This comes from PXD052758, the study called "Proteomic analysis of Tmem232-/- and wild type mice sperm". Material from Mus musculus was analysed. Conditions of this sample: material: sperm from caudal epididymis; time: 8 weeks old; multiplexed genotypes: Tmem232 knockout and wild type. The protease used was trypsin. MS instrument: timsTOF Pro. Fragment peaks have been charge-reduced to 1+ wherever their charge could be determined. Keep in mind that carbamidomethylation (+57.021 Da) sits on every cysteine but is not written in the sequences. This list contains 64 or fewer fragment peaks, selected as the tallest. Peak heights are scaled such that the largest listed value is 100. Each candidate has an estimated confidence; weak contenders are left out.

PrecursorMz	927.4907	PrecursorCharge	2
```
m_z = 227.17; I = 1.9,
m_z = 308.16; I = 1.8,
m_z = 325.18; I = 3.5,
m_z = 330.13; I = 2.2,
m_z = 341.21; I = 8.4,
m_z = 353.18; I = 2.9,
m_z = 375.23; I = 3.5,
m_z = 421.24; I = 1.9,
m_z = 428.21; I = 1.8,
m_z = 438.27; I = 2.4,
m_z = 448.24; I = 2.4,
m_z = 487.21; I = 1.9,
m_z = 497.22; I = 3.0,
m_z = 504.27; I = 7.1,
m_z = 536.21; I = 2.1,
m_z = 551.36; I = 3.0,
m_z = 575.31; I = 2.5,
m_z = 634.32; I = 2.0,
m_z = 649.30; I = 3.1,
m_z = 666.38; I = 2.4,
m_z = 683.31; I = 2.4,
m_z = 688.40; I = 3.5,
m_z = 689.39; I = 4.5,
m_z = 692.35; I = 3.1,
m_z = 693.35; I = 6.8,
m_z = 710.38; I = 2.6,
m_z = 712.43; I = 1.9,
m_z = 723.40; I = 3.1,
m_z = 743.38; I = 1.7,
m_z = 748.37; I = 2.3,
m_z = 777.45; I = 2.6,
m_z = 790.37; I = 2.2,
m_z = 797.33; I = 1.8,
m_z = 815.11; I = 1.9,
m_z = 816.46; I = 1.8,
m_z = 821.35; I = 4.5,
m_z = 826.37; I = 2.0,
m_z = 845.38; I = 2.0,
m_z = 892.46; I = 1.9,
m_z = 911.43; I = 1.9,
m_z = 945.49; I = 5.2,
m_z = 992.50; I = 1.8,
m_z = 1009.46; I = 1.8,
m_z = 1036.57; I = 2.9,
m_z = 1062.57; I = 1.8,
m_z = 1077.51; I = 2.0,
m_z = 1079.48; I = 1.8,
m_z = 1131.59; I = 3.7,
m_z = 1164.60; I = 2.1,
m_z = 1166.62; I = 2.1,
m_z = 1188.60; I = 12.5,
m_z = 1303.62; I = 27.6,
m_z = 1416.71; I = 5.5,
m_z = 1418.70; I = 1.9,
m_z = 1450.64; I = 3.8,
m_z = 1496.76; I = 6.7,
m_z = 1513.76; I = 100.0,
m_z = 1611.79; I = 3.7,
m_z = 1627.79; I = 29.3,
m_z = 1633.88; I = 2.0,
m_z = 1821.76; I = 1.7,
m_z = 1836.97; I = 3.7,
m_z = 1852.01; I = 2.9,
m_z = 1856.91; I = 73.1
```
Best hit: ILNPLN(deam)GWEQLAELSR 0.99
Monoisotopic mass: 1852.9683 Da
Mass error: -0.8 ppm
Cleavages seen: 11 of 15
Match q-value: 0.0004
Stretches of unproven order: E13-R16
Peak identities:
```
m_z = 227.17; I = 1.9; ann = b2,
m_z = 308.16; I = 1.8; ann = ?,
m_z = 325.18; I = 3.5; ann = ?,
m_z = 330.13; I = 2.2; ann = ?,
m_z = 341.21; I = 8.4; ann = b3,
m_z = 353.18; I = 2.9; ann = ?,
m_z = 375.23; I = 3.5; ann = ?,
m_z = 421.24; I = 1.9; ann = b4-NH3,
m_z = 428.21; I = 1.8; ann = ?,
m_z = 438.27; I = 2.4; ann = b4,
m_z = 448.24; I = 2.4; ann = ?,
m_z = 487.21; I = 1.9; ann = ?,
m_z = 497.22; I = 3.0; ann = ?,
m_z = 504.27; I = 7.1; ann = y4,
m_z = 536.21; I = 2.1; ann = ?,
m_z = 551.36; I = 3.0; ann = b5,
m_z = 575.31; I = 2.5; ann = y5,
m_z = 634.32; I = 2.0; ann = ?,
m_z = 649.30; I = 3.1; ann = ?,
m_z = 666.38; I = 2.4; ann = b6,
m_z = 683.31; I = 2.4; ann = ?,
m_z = 688.40; I = 3.5; ann = y6,
m_z = 689.39; I = 4.5; ann = ?,
m_z = 692.35; I = 3.1; ann = ?,
m_z = 693.35; I = 6.8; ann = ?,
m_z = 710.38; I = 2.6; ann = ?,
m_z = 712.43; I = 1.9; ann = ?,
m_z = 723.40; I = 3.1; ann = b7,
m_z = 743.38; I = 1.7; ann = ?,
m_z = 748.37; I = 2.3; ann = y13-H2O++,
m_z = 777.45; I = 2.6; ann = ?,
m_z = 790.37; I = 2.2; ann = ?,
m_z = 797.33; I = 1.8; ann = ?,
m_z = 815.11; I = 1.9; ann = ?,
m_z = 816.46; I = 1.8; ann = y7,
m_z = 821.35; I = 4.5; ann = ?,
m_z = 826.37; I = 2.0; ann = ?,
m_z = 845.38; I = 2.0; ann = ?,
m_z = 892.46; I = 1.9; ann = b8-NH3,
m_z = 911.43; I = 1.9; ann = ?,
m_z = 945.49; I = 5.2; ann = y8,
m_z = 992.50; I = 1.8; ann = ?,
m_z = 1009.46; I = 1.8; ann = ?,
m_z = 1036.57; I = 2.9; ann = ?,
m_z = 1062.57; I = 1.8; ann = ?,
m_z = 1077.51; I = 2.0; ann = ?,
m_z = 1079.48; I = 1.8; ann = ?,
m_z = 1131.59; I = 3.7; ann = y9,
m_z = 1164.60; I = 2.1; ann = ?,
m_z = 1166.62; I = 2.1; ann = ?,
m_z = 1188.60; I = 12.5; ann = y10,
m_z = 1303.62; I = 27.6; ann = y11,
m_z = 1416.71; I = 5.5; ann = y12,
m_z = 1418.70; I = 1.9; ann = ?,
m_z = 1450.64; I = 3.8; ann = ?,
m_z = 1496.76; I = 6.7; ann = y13-NH3,
m_z = 1513.76; I = 100.0; ann = y13,
m_z = 1611.79; I = 3.7; ann = ?,
m_z = 1627.79; I = 29.3; ann = y14,
m_z = 1633.88; I = 2.0; ann = ?,
m_z = 1821.76; I = 1.7; ann = ?,
m_z = 1836.97; I = 3.7; ann = ?,
m_z = 1852.01; I = 2.9; ann = ?,
m_z = 1856.91; I = 73.1; ann = ?
```